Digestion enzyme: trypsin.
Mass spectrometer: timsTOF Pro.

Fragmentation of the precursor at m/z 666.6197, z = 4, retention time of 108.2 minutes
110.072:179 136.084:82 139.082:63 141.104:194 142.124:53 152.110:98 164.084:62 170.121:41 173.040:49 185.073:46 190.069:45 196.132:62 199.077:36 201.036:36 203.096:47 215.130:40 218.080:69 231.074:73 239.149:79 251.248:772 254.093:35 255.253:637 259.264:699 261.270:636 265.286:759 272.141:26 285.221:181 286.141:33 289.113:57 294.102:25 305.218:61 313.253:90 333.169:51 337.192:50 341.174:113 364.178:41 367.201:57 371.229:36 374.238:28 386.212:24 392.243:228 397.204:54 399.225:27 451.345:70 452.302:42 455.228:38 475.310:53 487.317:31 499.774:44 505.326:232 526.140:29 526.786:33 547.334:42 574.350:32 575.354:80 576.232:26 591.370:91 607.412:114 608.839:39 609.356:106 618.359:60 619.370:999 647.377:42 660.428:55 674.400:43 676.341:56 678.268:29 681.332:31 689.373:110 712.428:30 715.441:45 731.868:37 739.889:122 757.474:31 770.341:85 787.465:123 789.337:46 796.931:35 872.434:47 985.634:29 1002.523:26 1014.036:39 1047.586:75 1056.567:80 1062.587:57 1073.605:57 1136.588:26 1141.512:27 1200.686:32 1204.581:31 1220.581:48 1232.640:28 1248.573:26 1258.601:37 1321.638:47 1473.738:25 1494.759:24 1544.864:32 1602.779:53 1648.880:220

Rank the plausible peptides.
[+304.2071]-SLNPALDGLTC[+57.0215]GLTSHDK[+304.2071]R
How sure: 0.99

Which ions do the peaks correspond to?
m/z 607.412: y2 +K[+304.2071]R
m/z 1047.586: y6
m/z 609.356: y8 2+ +GL
m/z 689.373: y9 2+ +C[+57.0215]
m/z 739.889: y10 2+ +T
m/z 1648.880: y12 +GL
m/z 1136.588: y18 2+
m/z 392.243: b1 +[+304.2071]-S
m/z 505.326: b2 +L
m/z 619.370: b3 +N
m/z 787.465: b5 +PA
m/z 1200.686: y8-NH3
m/z 1014.036: y16-H2O 2+
m/z 487.317: b2-H2O
m/z 591.370: a3
m/z 286.141: internal LDG
m/z 399.225: internal LDGL
m/z 110.072: imm. H